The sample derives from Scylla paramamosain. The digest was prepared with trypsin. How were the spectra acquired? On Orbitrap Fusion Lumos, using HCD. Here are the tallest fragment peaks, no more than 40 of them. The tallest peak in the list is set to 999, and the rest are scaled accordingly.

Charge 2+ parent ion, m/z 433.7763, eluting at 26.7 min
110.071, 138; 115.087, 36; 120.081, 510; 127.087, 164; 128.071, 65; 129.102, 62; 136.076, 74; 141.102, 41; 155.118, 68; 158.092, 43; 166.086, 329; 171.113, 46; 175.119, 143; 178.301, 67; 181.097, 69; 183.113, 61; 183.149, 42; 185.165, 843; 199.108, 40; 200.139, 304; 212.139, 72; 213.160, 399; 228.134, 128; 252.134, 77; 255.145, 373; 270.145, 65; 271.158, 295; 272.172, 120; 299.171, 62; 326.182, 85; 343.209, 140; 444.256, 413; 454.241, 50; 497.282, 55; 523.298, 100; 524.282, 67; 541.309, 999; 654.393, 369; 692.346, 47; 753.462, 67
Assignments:
158.092 → y1-NH3
171.113 → internal PT-CO
175.119 → y1
181.097 → internal PT-H2O
185.165 → a2
199.108 → internal PT
213.160 → b2
252.134 → internal PTA-H2O
255.145 → y2-NH3
270.145 → internal PTA
271.158 → y5^2
272.172 → y2
326.182 → y3-NH3
343.209 → y3
444.256 → y4
523.298 → y5-H2O
524.282 → y5-NH3
541.309 → y5
654.393 → y6
753.462 → y7
Candidates, best first: {"LVLPTAPR": 0.99}
Calculated mass: 865.5385 Da | Error: -0.6 ppm | Matched intensity: 67% | Cleavages seen: 7 of 7 | Source protein: RRM domain-containing protein (O3P69_014662, A0AAW0TZ54) | Protein positions: 87-94 | Species: Scylla paramamosain | Precursor neutral mass: 865.538 Da